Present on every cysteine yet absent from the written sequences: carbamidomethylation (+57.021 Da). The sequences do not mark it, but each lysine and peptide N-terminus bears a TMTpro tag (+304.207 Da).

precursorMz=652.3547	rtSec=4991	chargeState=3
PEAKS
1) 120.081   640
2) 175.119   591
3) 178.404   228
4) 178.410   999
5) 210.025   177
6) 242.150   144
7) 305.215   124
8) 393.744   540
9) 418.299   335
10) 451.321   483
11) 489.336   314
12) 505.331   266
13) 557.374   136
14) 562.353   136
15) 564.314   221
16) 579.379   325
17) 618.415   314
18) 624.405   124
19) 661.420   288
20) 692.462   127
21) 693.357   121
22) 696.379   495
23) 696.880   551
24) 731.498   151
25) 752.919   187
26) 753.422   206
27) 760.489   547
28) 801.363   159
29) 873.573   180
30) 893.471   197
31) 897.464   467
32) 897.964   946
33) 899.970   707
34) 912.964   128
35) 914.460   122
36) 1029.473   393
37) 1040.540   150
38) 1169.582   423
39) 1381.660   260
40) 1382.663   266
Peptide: IRPDEFSLEIFER
Match confidence: very strong, 99%
Modifications: only the fixed ones; Monoisotopic mass: 1954.0485 Da; Mass error: -3.2 ppm; Explained intensity: 41%; Bond coverage: 9 of 12; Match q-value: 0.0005; Organism: Homo sapiens; Precursor neutral mass: 1954.042 Da; Order taken from the database: P3-D4, S7-L8, F11-E12
Marked peaks: imm. F at 120.081, y1 at 175.119, whole tag at 305.215, b4++ at 393.744, b1 at 418.299, b2-NH3 at 557.374, y4 at 564.314, y5 at 693.357, b9++ at 696.379, b9++ iso1 at 696.880, b10++ at 752.919, b10++ iso1 at 753.422, y7 at 893.471, y8 at 1040.540, y9 at 1169.582, y11 at 1381.660, y11 iso1 at 1382.663

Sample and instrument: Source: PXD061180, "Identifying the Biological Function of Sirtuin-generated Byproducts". The sample derives from Homo sapiens. Sample conditions: strain: HCT116; material: cell lysate; extract: soluble fraction after 48-58 °C heat gradient; multiplexed treatments: water control, O-acetyl-ADP-ribose, ADP-ribose, nicotinamide, NAD, AMP (1 mM each). Proteolysis was carried out with trypsin. Fragmentation: HCD; instrument: Orbitrap Fusion Lumos.